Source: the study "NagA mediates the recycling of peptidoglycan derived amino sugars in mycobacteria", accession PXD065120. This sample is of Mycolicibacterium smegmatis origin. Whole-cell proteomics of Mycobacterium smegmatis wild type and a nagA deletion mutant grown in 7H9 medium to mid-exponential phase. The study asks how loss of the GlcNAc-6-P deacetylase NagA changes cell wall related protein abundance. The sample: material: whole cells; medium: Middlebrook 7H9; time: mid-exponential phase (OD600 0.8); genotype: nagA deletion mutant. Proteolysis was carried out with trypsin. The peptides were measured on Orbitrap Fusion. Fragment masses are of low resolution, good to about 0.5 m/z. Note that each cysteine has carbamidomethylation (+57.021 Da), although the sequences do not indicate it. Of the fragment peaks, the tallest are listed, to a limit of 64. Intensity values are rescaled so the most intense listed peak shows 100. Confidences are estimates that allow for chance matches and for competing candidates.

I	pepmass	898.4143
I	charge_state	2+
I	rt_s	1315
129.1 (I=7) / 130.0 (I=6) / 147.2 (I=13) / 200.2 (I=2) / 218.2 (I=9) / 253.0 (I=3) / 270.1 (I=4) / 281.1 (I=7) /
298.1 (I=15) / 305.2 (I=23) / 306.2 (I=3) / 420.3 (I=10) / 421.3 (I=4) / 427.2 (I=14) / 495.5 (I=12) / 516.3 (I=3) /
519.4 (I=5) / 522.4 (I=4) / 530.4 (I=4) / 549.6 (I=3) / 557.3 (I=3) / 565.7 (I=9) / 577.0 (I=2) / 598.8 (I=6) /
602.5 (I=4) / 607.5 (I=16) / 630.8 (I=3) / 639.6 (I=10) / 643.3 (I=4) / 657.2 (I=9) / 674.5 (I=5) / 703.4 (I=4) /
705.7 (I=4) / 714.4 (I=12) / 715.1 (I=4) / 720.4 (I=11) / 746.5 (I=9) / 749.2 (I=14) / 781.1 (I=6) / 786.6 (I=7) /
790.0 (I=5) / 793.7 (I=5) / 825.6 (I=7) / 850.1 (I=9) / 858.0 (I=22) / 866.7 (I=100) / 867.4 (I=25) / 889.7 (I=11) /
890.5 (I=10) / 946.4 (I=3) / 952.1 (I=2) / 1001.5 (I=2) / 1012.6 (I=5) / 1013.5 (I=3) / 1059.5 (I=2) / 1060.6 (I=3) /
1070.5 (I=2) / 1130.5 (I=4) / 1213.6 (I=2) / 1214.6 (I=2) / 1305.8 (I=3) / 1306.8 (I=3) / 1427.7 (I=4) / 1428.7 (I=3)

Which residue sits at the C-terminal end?
The residue is lysine (K).

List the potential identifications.
CHEHRPELAM(ox)VDSAK
How sure: almost certain

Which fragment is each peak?
305.2 y3; 298.1 b2; 427.2 b3; 147.2 y1; 889.7 p-H2O^2; 720.4 b5; 420.3 y4; 639.6 b10^2; 218.2 y2; 746.5 b12^2; 281.1 b2-NH3; 129.1 y1-H2O; 519.4 y5; 1130.5 b9; 703.4 b5-NH3; 270.1 a2; 946.4 b7; 200.2 y2-H2O; 1214.6 y11-H2O

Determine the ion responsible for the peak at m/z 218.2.
The identity of the m/z 218.2 peak is y2: the last 2 residues (AK), charge 1+.

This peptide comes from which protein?
Isocitrate dehydrogenase [NADP] (MSMEG_1654, A0QSZ3), residues 324 to 338.

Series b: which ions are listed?
b2, b3, b5, b7, b9, b10 and b12.